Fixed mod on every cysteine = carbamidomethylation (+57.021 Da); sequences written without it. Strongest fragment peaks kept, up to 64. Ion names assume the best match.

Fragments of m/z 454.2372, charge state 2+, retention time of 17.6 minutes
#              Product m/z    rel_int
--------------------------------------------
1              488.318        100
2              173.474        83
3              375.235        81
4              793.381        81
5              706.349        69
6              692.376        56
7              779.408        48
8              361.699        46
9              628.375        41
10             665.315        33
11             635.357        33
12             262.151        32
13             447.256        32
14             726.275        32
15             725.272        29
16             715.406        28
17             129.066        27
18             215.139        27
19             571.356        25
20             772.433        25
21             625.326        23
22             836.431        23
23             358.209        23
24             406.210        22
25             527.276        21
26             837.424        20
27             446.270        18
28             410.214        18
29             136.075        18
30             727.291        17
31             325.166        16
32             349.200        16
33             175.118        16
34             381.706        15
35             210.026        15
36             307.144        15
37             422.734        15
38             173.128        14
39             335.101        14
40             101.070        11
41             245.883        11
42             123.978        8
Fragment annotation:
175.118 → y1 +R
262.151 → y2 +S
375.235 → y3 +L
488.318 → y4 +I
635.357 → y5 +M[Oxidation]
692.376 → y6 +G
779.408 → y7 +S
836.431 → y8 +G
129.066 → b2 +AG
358.209 → y3-NH3
571.356 → y5-CH4SO
628.375 → y6-CH4SO
715.406 → y7-CH4SO
772.433 → y8-CH4SO
101.070 → a2
Sequence: AGSGM[Oxidation]ILSR
Probability correct: 99%
Monoisotopic mass: 906.4593 Da
Precursor mass error: +0.6 ppm
Share of listed intensity explained: 44%
Cleavages seen: 8 of 8
Protein's organism: Schizosaccharomyces japonicus
Observed mass: 906.460 Da
Residues the ladder does not order: none

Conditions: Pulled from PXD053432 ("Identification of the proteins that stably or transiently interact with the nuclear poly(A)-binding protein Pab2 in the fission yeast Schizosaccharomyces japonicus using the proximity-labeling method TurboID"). Sample origin: Schizosaccharomyces japonicus. The protease here was trypsin. How were the spectra acquired? On Orbitrap Fusion, using HCD.